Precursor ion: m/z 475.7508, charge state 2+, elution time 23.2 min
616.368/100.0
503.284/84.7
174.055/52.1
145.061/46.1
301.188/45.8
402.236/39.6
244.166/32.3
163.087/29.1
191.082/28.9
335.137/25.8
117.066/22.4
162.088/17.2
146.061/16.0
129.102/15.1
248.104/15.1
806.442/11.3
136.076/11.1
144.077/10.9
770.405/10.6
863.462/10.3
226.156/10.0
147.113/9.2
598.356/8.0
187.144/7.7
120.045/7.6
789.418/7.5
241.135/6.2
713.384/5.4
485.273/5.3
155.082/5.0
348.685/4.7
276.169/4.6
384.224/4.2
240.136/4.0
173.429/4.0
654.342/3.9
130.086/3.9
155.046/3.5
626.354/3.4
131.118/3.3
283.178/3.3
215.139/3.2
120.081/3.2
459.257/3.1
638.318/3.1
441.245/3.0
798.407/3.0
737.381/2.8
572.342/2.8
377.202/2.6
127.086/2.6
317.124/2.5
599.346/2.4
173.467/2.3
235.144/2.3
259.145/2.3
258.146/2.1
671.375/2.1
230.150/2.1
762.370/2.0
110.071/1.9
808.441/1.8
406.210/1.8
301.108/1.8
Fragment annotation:
147.113  y1 +K
244.166  y2 +P
301.188  y3 +G
402.236  y4 +T
503.284  y5 +T
616.368  y6 +I
806.442  y7 +W[Trp->Kynurenin]
863.462  y8 +G
145.061  b2 +SG
335.137  b3 +W[Trp->Kynurenin]
129.102  y1-H2O
130.086  y1-NH3
226.156  y2-H2O
283.178  y3-H2O
384.224  y4-H2O
485.273  y5-H2O
598.356  y6-H2O
599.346  y6-NH3
789.418  y7-NH3
317.124  b3-H2O
117.066  a2
127.086  internal GP-CO
155.082  internal GP
187.144  internal IT-CO
215.139  internal IT
248.104  internal GW[Trp->Kynurenin]
Candidates, best first: {"SGW[Trp->Kynurenin]ITTGPK": "fairly confident"}
Modifications: oxidation to kynurenine on W3
Chemical formula: C42H67N11O14
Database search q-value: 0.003
Source protein: DegT/DnrJ/EryC1/StrS aminotransferase family protein (HMPREF0397_1958, D5RFH3)
Position in protein: 33-41
Organism: Fusobacterium nucleatum
Precursor neutral mass: 949.487 Da
Order not fixed by the main ion series: none

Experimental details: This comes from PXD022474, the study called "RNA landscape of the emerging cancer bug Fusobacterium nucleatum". Taxonomy: Fusobacterium nucleatum subsp. nucleatum ATCC 23726. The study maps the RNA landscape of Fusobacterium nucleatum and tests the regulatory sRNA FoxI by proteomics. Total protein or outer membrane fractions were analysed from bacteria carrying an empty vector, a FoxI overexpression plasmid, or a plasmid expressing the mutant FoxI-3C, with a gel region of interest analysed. Experimental condition: strain: ATCC 23726. enzyme=trypsin. Fragmentation: HCD; instrument: Orbitrap Fusion.